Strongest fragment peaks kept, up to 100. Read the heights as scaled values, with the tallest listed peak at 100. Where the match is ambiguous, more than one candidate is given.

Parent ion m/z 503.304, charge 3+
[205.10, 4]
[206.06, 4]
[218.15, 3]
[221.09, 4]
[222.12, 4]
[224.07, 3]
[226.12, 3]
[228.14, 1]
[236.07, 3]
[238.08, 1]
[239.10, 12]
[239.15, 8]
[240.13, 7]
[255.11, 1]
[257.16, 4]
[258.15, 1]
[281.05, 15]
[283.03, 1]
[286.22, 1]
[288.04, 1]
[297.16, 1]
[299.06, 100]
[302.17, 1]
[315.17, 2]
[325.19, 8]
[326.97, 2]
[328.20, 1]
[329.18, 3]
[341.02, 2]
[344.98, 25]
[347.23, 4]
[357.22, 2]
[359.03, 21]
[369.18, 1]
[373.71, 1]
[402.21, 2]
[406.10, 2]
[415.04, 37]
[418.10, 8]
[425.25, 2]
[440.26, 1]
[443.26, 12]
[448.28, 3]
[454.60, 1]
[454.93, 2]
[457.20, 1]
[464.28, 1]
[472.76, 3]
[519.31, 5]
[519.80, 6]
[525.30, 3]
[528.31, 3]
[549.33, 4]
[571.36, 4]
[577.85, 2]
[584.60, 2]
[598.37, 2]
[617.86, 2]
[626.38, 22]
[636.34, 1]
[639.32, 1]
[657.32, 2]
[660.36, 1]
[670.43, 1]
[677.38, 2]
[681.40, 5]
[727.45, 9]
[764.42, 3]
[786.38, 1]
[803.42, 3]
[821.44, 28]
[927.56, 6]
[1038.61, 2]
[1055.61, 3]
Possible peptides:
#1 KQPVQK[+72.0211]GVKPQAK (confidence 75%)
#2 other (confidence 25%)
Precursor neutral mass: 1506.890 Da
Assignments:
- 218.15: y2
- 443.26: y4
- 571.36: y5
- 670.43: y6
- 727.45: y7
- 927.56: y8
- 464.28: y8++
- 1055.61: y9
- 528.31: y9++
- 577.85: y10++
- 626.38: y11++
- 257.16: b2
- 681.40: b12++
- 328.20: y3-H2O
- 329.18: y3-NH3
- 425.25: y4-H2O
- 519.80: y9-NH3++
- 617.86: y11-NH3++
- 239.15: b2-H2O
- 240.13: b2-NH3
- 297.16: int. PQA
- 325.19: int. QPV
- 357.22: int. K[+72.0211]GV
- 525.30: int. PVQK[+72.0211]

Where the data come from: Species: Homo sapiens. Conditions of this sample: strain: HepG2; material: cells; health: hepatoblastoma; genotype: SIRT1 knockout; extract: lysine lactylation peptide enrichment (pan anti-Kla). Digest: trypsin. Precursors were fragmented using HCD; instrument: Q Exactive HF.